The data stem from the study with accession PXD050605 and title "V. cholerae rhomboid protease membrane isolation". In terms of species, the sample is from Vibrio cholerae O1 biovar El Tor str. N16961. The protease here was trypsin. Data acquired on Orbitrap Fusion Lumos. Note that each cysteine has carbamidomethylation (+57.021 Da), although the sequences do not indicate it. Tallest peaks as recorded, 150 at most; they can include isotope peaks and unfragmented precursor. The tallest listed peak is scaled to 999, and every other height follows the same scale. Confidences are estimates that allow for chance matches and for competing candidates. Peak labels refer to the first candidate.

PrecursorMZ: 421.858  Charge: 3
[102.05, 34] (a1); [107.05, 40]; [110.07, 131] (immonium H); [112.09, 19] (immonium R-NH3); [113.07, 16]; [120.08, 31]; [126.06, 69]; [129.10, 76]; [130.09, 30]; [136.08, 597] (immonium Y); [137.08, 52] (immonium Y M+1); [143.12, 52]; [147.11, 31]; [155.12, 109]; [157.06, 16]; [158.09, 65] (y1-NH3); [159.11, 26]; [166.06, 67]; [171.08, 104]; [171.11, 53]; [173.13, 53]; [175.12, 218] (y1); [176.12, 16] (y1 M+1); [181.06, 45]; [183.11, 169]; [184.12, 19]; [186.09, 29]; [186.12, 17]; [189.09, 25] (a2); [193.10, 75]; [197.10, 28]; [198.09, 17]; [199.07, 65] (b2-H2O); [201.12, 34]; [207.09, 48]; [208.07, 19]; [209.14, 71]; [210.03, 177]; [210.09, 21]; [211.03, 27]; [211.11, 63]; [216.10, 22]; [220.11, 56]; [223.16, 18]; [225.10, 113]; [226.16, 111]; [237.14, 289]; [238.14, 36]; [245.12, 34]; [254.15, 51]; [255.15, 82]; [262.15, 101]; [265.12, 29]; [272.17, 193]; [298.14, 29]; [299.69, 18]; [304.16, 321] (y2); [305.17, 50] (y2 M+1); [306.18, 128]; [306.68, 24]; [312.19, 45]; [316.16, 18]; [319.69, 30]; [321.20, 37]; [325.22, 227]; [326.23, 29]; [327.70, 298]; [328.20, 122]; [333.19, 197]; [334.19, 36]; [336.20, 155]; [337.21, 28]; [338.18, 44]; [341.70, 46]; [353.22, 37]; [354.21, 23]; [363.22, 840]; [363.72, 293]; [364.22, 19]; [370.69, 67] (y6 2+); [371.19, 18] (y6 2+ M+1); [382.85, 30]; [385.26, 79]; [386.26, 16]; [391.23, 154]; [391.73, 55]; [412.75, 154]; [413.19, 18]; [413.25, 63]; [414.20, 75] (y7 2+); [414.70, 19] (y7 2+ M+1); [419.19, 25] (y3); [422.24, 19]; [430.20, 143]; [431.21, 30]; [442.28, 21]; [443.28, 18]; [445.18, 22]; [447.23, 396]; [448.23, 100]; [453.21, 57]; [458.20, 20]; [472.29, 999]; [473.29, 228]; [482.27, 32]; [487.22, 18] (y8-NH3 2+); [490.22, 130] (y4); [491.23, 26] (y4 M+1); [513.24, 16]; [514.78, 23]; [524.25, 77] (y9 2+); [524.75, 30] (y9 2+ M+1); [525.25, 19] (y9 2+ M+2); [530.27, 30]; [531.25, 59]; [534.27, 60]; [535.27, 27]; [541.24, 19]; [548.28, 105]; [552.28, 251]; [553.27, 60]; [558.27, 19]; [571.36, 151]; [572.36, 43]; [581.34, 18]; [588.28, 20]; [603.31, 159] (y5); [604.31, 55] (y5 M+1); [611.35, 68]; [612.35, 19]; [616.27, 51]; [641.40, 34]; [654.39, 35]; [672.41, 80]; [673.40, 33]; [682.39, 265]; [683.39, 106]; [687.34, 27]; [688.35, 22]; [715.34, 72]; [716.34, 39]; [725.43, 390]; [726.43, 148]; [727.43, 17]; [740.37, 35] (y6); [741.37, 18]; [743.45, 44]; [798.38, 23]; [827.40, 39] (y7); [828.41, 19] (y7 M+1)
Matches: {"ESGYSHIADER": "firm, 99%"}
Modified residues: none | Monoisotopic mass: 1262.5527 Da | Organism: Vibrio cholerae | Measured neutral mass: 1262.552 Da
Looks chimeric with: VHVTDYTNASR (3+), giving b2 237.14, y2 262.15, y3 333.19, b3 336.20, y4 447.23, y5 548.28, b5 552.28, b6 715.34